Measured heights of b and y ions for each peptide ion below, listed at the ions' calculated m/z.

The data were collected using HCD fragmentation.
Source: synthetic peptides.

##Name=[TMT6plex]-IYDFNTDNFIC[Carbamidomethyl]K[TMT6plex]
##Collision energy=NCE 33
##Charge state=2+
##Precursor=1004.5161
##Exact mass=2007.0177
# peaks
{343.254, 65%} [b1]
{376.276, 35%} [y1]
{506.318, 26%} [b2]
{536.306, 61%} [y2]
{621.345, 100%} [b3]
{649.390, 24%} [y3]
{768.413, 14%} [b4]
{796.459, 11%} [y4]
{882.456, 14%} [b5]
{910.502, 46%} [y5]
{983.504, 7%} [b6]
{1025.529, 11%} [y6]
{1098.531, 30%} [b7]
{1126.576, 10%} [y7]
{1212.573, 8%} [b8]
{1240.619, 10%} [y8]
{1359.642, 10%} [b9]
{1387.688, 23%} [y9]
{1472.726, 7%} [b10]
{1502.715, 7%} [y10]
{1632.757, 2%} [b11]
{1665.778, 10%} [y11]
$$$$

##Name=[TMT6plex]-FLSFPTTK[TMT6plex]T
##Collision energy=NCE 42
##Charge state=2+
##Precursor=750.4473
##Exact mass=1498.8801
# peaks
{377.239, 100%} [b1]
{477.323, 23%} [y2]
{490.323, 62%} [b2]
{577.355, 95%} [b3]
{578.371, 38%} [y3]
{679.419, 13%} [y4]
{690.918, 3%} [b8 2+]
{724.423, 32%} [b4]
{776.472, 78%} [y5]
{821.476, 2%} [b5]
{922.524, 5%} [b6]
{923.540, 14%} [y6]
{1010.572, 13%} [y7]
{1023.571, 3%} [b7]
{1123.656, 7%} [y8]
$$$$

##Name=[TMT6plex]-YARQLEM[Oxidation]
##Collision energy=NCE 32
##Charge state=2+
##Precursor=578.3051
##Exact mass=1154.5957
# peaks
{166.053, 20%} [y1]
{295.096, 8%} [y2]
{374.719, 9%} [b4 2+]
{393.234, 9%} [b1]
{431.261, 11%} [b5 2+]
{464.271, 7%} [b2]
{495.782, 100%} [b6 2+]
{620.372, 10%} [b3]
{763.377, 10%} [y6]
{990.557, 7%} [b6]
$$$$